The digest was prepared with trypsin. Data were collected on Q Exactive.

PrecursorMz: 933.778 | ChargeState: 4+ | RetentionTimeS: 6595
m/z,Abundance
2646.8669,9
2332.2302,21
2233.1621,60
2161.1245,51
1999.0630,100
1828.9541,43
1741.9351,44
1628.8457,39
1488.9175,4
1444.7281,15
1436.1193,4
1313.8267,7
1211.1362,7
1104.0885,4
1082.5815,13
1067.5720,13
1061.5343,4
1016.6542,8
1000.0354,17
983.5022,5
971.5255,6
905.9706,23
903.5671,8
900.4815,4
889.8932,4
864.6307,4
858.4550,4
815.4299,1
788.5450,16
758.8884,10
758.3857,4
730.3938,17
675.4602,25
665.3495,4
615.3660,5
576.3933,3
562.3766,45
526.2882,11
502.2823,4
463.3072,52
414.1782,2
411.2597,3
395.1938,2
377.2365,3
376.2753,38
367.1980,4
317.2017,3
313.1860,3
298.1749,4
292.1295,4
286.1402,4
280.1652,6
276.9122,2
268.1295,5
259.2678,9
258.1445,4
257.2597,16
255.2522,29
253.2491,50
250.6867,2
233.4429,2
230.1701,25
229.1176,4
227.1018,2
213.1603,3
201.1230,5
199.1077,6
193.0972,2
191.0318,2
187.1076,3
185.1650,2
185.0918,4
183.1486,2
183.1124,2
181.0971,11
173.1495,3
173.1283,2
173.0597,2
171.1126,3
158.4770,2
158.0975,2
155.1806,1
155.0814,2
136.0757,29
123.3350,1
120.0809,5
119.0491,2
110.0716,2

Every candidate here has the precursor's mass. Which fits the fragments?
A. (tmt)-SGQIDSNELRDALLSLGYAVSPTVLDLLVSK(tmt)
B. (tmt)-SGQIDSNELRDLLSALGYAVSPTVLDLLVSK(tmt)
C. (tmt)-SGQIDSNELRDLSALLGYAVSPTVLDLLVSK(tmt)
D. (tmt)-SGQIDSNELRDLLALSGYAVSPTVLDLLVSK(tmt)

Choice A ((tmt)-SGQIDSNELRDALLSLGYAVSPTVLDLLVSK(tmt)). Totals of matched b and y ions: 23 for A, 20 for B, 21 for C and 20 for D.

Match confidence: 99%
Peak assignments:
1999.0630 → b17
2233.1621 → b19
463.3072 → y2
562.3766 → y3
1741.9351 → b14
1828.9541 → b15
1628.8457 → b13
376.2753 → y1
136.0757 → imm. Y
675.4602 → y4
230.1701 → tag ion
905.9706 → b15-H2O++
2332.2302 → b20
730.3938 → b5
1000.0354 → b17++
788.5450 → y5
1444.7281 → b11
181.0971 → int. PT-H2O
526.2882 → int. PTVLD
1016.6542 → y7
903.5671 → y6
1313.8267 → y10
199.1077 → int. PT
971.5255 → b16++
280.1652 → int. PTV-H2O
615.3660 → b4
268.1295 → int. SPT-H2O
201.1230 → int. LS
502.2823 → b3
758.3857 → b12++
229.1176 → int. ID
665.3495 → b10++
185.0918 → int. SP
286.1402 → int. SPT
292.1295 → int. GYA
258.1445 → int. SLG
298.1749 → int. PTV
171.1126 → int. LG
213.1603 → int. VL
317.2017 → b1
187.1076 → int. VS
411.2597 → int. PTVL
173.1283 → int. LS-CO
185.1650 → int. VL-CO
183.1124 → int. LS-H2O